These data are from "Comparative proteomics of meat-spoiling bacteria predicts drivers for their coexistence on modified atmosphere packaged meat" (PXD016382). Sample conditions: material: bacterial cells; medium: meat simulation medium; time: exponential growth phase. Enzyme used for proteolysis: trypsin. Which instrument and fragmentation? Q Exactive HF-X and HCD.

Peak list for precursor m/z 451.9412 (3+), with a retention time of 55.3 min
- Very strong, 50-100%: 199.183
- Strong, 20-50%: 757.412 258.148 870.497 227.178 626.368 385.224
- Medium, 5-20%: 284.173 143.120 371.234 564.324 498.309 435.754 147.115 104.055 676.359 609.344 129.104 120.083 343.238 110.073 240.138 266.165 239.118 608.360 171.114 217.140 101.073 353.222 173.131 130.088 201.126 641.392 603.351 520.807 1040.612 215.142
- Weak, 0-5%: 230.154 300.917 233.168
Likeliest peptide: LLSGILMQITHK
Estimated confidence: 99%
PTMs: none; Chemical formula: C61H108N16O16S; Monoisotopic mass: 1352.7850 Da; Error: +12.4 ppm; Bonds covered: 10 of 11; Measured neutral mass: 1352.802 Da; Order not fixed by the main ion series: none
Interpreted peaks: 101.073 [Imm-Q] | 104.055 [Imm-M] | 110.073 [Imm-H] | 129.104 [y1-H2O] | 130.088 [y1-NH3] | 143.120 [internal GI-CO] | 147.115 [y1] | 171.114 [internal GI] | 173.131 [internal LS-CO] | 199.183 [a2] | 201.126 [internal LS] | 215.142 [internal IT] | 227.178 [b2] | 239.118 [internal TH] | 240.138 [internal LSG-H2O] | 258.148 [internal LSG] | 266.165 [y2-H2O] | 284.173 [y2] | 343.238 [a4] | 353.222 [b4-H2O] | 371.234 [b4] | 385.224 [y3] | 435.754 [y7++] | 498.309 [y4] | 520.807 [y9++] | 564.324 [y10++] | 608.360 [y5-H2O] | 609.344 [y5-NH3] | 626.368 [y5] | 757.412 [y6] | 870.497 [y7] | 1040.612 [y9]